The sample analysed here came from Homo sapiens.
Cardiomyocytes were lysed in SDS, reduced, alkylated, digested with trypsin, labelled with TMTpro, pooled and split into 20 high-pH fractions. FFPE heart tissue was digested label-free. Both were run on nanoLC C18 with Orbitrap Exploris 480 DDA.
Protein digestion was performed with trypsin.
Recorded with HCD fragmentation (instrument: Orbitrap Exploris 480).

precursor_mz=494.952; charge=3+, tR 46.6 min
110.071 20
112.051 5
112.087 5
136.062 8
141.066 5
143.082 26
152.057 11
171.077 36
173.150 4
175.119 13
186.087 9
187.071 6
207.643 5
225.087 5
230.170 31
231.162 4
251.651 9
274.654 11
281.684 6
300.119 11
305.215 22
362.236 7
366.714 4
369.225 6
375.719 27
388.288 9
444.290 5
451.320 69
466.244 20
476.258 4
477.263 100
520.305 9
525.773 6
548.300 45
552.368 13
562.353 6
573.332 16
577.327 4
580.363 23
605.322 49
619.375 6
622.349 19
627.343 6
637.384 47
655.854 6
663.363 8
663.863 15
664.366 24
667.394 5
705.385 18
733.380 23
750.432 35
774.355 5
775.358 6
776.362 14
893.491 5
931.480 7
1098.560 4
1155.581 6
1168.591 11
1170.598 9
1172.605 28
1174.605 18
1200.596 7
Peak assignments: 451.32 y(1)+ +K(tmtpro), 552.37 y(2)+ +T, 667.39 y(3)+ +D, 893.49 y(5)+ +PE, 231.16 b(1)++ +(tmtpro)-R, 931.48 b(5)+, 466.24 b(5)++, 573.33 b(2)-NH3+, 112.09 immonium R-NH3, 305.22 intact tag
Sequences that fit:
  (tmtpro)-REPEDTK(tmtpro), very likely, 90%
Mods: a TMTpro tag on the N-terminus and a TMTpro tag on K7
Formula: C51[13C]14H109N13[15N]4O21
Explained intensity: 17%
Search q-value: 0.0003
From protein: Peptidylprolyl isomerase domain and WD repeat-containing protein 1 (PPWD1, Q96BP3)
Location: 454-460
Neutral mass: 1481.834 Da
Order taken from the database: P3-E4